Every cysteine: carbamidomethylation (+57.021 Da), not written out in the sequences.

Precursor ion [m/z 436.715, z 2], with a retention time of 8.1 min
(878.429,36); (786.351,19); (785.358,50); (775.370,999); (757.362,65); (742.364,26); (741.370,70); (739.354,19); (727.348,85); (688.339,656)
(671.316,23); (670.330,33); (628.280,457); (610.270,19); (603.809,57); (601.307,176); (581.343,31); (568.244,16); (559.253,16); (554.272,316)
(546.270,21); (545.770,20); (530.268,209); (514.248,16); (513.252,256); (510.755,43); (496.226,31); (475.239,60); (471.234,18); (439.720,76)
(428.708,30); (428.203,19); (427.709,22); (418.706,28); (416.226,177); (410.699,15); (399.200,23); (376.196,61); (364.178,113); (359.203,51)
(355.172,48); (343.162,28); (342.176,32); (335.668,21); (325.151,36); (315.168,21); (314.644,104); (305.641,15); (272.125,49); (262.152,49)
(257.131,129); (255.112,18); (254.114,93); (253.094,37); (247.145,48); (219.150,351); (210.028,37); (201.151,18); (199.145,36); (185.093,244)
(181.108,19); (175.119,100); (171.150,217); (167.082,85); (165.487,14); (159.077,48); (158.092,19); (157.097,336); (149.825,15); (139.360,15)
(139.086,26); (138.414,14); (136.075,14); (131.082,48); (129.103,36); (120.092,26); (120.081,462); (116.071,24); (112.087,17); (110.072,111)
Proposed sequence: PSSANGPSR
Reliability: 99%
Chemical formula: C34H57N13O14 | Monoisotopic mass: 871.4148 Da | Backbone bonds with an ion: 8 of 8 | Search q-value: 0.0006 | From protein: BAG family molecular chaperone regulator 3 (BAG3, O95817) | Neutral mass: 871.415 Da | Termini: one end was not made by the enzyme | Order not fixed by the main ion series: none
Identified fragments:
175.119  y1
262.152  y2
359.203  y3
416.226  y4
530.268  y5
601.307  y6
688.339  y7
775.370  y8
185.093  b2
272.125  b3
343.162  b4
158.092  y1-NH3
342.176  y3-NH3
399.200  y4-NH3
670.330  y7-H2O
671.316  y7-NH3
335.668  y7-H2O 2+
757.362  y8-H2O
167.082  b2-H2O
254.114  b3-H2O
325.151  b4-H2O
157.097  a2
315.168  a4
427.709  p-H2O 2+
428.203  p-NH3 2+
131.082  internal-SA-CO
159.077  internal-SA
112.087  imm. R-NH3

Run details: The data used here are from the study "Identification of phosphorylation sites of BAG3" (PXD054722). Origin (species): Homo sapiens. The study asks which BAG3 residues are phosphorylated by CaMKII, a kinase activated during proteasome inhibition. FLAG-tagged BAG3 was co-expressed in HEK293 cells with an empty Myc vector or with CaMKIIβ or CaMKIIδ (D-S) Myc constructs. BAG3 was then immunopurified and its phosphosites were mapped by LC-MS/MS. The sample: strain: HEK293; material: cells; genotype: BAG3-FLAG + empty Myc vector; extract: anti-FLAG immunoprecipitate, BAG3 gel band, trypsin digest. The protein sample was treated with trypsin for digestion. Recorded with HCD fragmentation (instrument: Q Exactive).